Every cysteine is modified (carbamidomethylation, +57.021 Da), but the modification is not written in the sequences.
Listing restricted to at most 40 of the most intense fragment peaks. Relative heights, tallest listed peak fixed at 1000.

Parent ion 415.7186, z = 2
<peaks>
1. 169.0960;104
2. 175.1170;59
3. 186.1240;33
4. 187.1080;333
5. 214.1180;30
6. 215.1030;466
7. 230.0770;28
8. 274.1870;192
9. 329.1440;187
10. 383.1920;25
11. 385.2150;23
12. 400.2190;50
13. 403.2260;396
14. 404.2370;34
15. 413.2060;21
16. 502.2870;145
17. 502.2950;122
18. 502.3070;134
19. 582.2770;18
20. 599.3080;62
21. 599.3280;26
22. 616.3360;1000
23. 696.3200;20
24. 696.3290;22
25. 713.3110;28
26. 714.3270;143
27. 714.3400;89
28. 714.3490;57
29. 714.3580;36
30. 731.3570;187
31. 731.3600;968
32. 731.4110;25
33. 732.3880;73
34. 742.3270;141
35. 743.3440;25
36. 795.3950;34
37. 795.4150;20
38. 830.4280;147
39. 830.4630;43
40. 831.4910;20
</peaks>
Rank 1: VDNVEVR, probability 0.99
Mods: none
Calculated mass: 829.4294 Da
Precursor error: -8.1 ppm
Share of listed intensity explained: 74%
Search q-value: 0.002
Observed mass: 829.423 Da
Specificity: one end was not made by the enzyme
Residues the ladder does not order: none
Ion assignments: 175.1170 y1 | 274.1870 y2 | 403.2260 y3 | 502.2950 y4 | 616.3360 y5 | 731.3600 y6 | 215.1030 b2 | 329.1440 b3 | 385.2150 y3-H2O | 599.3080 y5-NH3 | 714.3400 y6-NH3 | 187.1080 a2 | 830.4280 precursor | 186.1240 internal NV-CO | 214.1180 internal NV | 230.0770 internal DN

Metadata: The sample was digested using trypsin. Note that the instrument was TripleTOF 6600.